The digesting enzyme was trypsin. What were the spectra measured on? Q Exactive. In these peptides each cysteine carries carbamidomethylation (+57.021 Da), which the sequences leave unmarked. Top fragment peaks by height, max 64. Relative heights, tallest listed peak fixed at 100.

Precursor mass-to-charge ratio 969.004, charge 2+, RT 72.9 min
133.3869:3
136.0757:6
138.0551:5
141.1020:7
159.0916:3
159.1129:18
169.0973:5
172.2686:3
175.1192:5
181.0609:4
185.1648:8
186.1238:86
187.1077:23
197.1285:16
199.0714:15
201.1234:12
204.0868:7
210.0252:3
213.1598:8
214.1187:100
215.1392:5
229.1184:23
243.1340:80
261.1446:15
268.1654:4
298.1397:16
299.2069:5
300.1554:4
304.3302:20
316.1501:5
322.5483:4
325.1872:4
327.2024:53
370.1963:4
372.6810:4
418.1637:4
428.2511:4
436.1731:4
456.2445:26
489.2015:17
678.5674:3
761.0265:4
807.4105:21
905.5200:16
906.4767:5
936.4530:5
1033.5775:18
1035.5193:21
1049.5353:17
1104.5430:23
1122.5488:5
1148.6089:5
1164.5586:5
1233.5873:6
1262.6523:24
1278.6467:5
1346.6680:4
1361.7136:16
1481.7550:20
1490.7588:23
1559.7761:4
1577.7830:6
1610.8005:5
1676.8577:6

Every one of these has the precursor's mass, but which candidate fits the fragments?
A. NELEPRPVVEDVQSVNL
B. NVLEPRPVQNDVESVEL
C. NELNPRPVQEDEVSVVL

B
Looking at matched b and y ions, we get 1 for A, 13 for B and 0 for C.

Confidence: 99%
Explained peaks:
261.14 → y2+
1481.76 → y13+
1610.80 → y14+
214.12 → b2+
327.20 → b3+
456.24 → b4+
905.52 → b8+
1033.58 → b9+
1262.65 → b11+
1361.71 → b12+
1490.76 → b13+
1577.78 → b14+
1676.86 → b15+
243.13 → y2-H2O+
1559.78 → b14-H2O+
186.12 → a2+
299.21 → a3+
428.25 → a4+
159.11 → internal SV-CO
169.10 → internal SV-H2O
185.16 → internal VL-CO
187.11 → internal SV
197.13 → internal PV
201.12 → internal VE-CO
213.16 → internal VL
229.12 → internal VE
298.14 → internal VES-H2O
316.15 → internal VES
325.19 → internal PVQ